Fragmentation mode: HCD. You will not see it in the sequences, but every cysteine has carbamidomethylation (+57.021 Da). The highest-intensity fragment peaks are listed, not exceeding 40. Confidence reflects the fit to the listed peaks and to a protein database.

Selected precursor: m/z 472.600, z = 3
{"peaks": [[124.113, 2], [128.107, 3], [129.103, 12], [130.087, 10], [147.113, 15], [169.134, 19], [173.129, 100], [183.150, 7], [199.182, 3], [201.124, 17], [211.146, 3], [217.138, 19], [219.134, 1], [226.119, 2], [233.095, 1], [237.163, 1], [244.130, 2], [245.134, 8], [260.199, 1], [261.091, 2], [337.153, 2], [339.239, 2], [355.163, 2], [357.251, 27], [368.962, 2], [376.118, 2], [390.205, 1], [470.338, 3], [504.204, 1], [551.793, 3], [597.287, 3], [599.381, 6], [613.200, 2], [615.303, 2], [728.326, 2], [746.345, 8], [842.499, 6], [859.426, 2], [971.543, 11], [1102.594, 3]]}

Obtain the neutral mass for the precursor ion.
The value is 1414.778 Da, the product of (m/z − 1.00728) and 3.

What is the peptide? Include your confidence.
SLIMEDKEIPIK
Conf.: very strong
Next best: none

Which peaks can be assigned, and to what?
y1-H2O at 129.103, y1-NH3 at 130.087, y1 at 147.113, a2 at 173.129, int. IP-CO at 183.150, b2 at 201.124, int. IP at 211.146, int. IM-CO at 217.138, int. ME-CO at 233.095, int. DK at 244.130, int. IM at 245.134, y2 at 260.199, int. ME at 261.091, y3-H2O at 339.239, y3 at 357.251, int. MED at 376.118, y4 at 470.338, y9 2+ at 551.793, y5 at 599.381, y7 at 842.499, y8 at 971.543, y9 at 1102.594

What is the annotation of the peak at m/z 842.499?
mz=842.499; ion=y7; description=the last 7 residues (DKEIPIK), charge 1+